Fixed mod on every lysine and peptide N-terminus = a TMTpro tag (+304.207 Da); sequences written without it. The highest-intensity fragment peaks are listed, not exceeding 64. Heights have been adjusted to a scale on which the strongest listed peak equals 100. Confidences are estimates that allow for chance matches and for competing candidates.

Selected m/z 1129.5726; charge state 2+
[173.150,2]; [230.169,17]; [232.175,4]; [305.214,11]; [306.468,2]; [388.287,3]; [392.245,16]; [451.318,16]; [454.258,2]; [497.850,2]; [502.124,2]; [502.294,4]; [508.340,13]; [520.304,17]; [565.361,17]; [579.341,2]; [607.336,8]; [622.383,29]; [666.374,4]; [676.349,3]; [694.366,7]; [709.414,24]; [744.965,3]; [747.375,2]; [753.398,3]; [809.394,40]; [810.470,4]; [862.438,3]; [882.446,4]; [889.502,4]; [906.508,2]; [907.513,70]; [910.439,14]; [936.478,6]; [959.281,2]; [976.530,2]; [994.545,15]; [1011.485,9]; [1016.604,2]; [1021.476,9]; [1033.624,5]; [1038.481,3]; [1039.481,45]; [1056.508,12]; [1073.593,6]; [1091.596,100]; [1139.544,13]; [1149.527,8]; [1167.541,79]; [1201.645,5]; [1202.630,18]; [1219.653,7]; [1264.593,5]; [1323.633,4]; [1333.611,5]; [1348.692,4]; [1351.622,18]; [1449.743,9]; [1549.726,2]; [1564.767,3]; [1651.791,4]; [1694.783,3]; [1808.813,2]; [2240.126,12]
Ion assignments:
ion	m/z
y1 +K	451.318
y2 +G	508.340
y3 +G	565.361
y4 +G	622.383
y5 +S	709.414
y7 +PT	907.513
y8 +S	994.545
y9 +P	1091.596
y10 +Q	1219.653
y11 +E	1348.692
y12 +T	1449.743
y13 +D	1564.767
y14 +S	1651.791
b1 +S	392.245
b2 +Q	520.304
b3 +S	607.336
b4 +S	694.366
b5 +D	809.394
b6 +T	910.439
b7 +E	1039.481
b8 +Q	1167.541
b9 +P	1264.593
b10 +S	1351.622
b12 +PT	1549.726
y7-18	889.502
y8-18	976.530
y9-18	1073.593
y10-18	1201.645
y10-17	1202.630
b2-18	502.294
b7-18	1021.476
b8-18	1149.527
b10-18	1333.611
a3	579.341
a4	666.374
a6	882.446
a7	1011.485
a8	1139.544
a10	1323.633
cleaved tag	305.214
Best hit: SQSSDTEQPSPTSGGGK
Confidence: high
PTMs: only the fixed ones
Monoisotopic mass: 2257.1319 Da
Precursor mass error: -0.6 ppm
Protein's organism: Mus musculus

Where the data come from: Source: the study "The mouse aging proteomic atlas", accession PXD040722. In terms of species, the sample is from Mus musculus. Sample conditions: strain: C57BL/6J; genotype: wild type; mixed in run: ages 6, 15, 24 and 30 months. Digestion protease: trypsin. Mass spectrometer used: Orbitrap Fusion Lumos.